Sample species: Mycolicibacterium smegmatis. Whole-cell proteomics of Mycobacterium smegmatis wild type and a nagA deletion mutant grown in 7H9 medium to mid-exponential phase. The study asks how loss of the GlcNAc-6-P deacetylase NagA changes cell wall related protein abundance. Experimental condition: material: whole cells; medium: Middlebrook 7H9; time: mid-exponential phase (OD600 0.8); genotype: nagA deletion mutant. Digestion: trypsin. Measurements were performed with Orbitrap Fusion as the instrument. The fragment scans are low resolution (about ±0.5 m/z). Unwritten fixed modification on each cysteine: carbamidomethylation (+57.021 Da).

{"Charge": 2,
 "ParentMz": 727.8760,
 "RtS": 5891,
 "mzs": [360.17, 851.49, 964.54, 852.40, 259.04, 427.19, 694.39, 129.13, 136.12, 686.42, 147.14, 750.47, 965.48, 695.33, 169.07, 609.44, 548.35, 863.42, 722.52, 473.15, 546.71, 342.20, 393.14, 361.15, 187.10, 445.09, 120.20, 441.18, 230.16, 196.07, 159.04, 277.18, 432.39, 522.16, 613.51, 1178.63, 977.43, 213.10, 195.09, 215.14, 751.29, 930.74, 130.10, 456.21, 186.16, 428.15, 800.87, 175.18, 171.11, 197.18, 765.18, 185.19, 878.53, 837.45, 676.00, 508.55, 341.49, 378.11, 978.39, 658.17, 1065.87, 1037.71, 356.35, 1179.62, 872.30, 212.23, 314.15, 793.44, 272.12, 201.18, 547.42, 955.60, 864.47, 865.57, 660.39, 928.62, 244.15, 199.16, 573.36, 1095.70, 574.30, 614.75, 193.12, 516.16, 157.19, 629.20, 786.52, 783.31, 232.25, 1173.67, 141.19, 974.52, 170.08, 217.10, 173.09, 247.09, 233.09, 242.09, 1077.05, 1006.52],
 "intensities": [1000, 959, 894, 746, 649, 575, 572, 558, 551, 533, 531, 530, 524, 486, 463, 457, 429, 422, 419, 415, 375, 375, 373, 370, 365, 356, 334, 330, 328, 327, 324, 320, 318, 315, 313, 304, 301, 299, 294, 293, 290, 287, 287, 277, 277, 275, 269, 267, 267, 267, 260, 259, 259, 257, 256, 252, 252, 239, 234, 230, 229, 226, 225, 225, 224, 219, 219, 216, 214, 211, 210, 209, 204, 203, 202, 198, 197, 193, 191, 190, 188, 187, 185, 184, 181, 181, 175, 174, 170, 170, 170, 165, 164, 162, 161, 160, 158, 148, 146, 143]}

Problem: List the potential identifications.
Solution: EM(ox)TLLELSEFVK (confidence 0.99)

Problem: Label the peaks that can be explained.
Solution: 120.20 (imm. F) | 129.13 (y1-H2O) | 147.14 (y1) | 259.04 (b2-H2O) | 277.18 (b2) | 360.17 (b3-H2O) | 378.11 (b3) | 393.14 (y3) | 473.15 (b4-H2O) | 522.16 (y4) | 609.44 (y5) | 722.52 (y6) | 851.49 (y7) | 964.54 (y8) | 965.48 (y8 M+1) | 1178.63 (y10) | 1179.62 (y10 M+1)

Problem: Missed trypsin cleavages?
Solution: Zero missed sites.

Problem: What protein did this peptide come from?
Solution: Large ribosomal subunit protein bL12 (rplL, I7G5C1), residues 15 to 26.

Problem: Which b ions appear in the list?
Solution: b2 and b3.

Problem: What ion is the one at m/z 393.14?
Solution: m/z 393.14 corresponds to y3, i.e. the last 3 residues (FVK), charge 1+.